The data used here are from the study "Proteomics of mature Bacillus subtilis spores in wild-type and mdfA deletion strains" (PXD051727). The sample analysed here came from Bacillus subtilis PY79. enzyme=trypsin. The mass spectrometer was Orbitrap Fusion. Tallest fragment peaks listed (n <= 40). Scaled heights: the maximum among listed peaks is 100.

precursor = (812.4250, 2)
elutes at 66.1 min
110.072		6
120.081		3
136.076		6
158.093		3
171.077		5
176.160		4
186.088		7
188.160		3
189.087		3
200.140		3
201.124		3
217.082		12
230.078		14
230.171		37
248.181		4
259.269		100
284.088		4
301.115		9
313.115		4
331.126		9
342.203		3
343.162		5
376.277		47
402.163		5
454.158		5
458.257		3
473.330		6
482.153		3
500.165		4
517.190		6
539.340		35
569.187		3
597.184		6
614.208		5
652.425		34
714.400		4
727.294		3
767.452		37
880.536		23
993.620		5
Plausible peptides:
1. TDNADNLIDLYK[TMT6plex], probability 99%
Chemical formula: C68[13C]4H115N16[15N]O25; Calculated mass: 1622.8355 Da; Precursor mass error: -0.0 ppm; Bonds covered: 10 of 11; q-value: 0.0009; Protein: Glutamyl-tRNA(Gln) amidotransferase subunit A (gatA, O06491)
What each peak is: 376.277 y1 | 539.340 y2 | 652.425 y3 | 767.452 y4 | 880.536 y5 | 993.620 y6 | 217.082 b2 | 331.126 b3 | 402.163 b4 | 517.190 b5 | 313.115 b3-H2O | 500.165 b5-NH3 | 614.208 b6-NH3 | 727.294 b7-NH3 | 189.087 a2 | 158.093 internal-NA-CO | 186.088 internal-NA | 230.078 internal-DN | 301.115 internal-DNA | 342.203 internal-LID | 343.162 internal-DNL | 136.076 imm. Y | 230.171 intact tag